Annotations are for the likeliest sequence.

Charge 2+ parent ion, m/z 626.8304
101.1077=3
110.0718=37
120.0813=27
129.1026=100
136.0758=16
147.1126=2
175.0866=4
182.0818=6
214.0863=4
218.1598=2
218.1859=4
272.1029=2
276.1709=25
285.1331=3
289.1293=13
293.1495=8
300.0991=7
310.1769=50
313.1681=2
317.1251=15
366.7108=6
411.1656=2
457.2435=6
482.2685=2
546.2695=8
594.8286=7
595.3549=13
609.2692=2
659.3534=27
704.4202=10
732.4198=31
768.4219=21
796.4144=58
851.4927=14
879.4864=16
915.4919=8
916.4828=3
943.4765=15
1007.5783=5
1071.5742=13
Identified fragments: y1 at 182.0818, y2 at 310.1769, y3 at 457.2435, b4 at 546.2695, b5 at 659.3534, b6 at 796.4144, b7 at 943.4765, b8 at 1071.5742, y2-NH3 at 293.1495, b4-CH4SO at 482.2685, b5-CH4SO at 595.3549, b7-CH4SO at 879.4864, b8-CH4SO at 1007.5783, a6 at 768.4219, parent-CH4SO++ at 594.8286, int(FK) at 276.1709, int(HF) at 285.1331, imm. K at 101.1077, imm. H at 110.0718, imm. F at 120.0813, imm. Y at 136.0758
Possible identities:
  RLM(+15.99)ELHFKY, probability 0.99
Modified residues: oxidation on M3
Elemental formula: C58H89N15O14S
Calculated mass: 1251.6434 Da
Precursor error: +2.3 ppm
Explained intensity: 61%
Bond coverage: 5 of 8
Protein match: Beta-catenin-like protein 1 (CTNNBL1, Q8WYA6)
Residues: 440-448
Taxon: Homo sapiens

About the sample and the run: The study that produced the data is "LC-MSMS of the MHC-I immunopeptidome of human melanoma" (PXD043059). Taxonomy: Homo sapiens. Enzyme field: none; sample not digested. Mass spectrometer: orbitrap.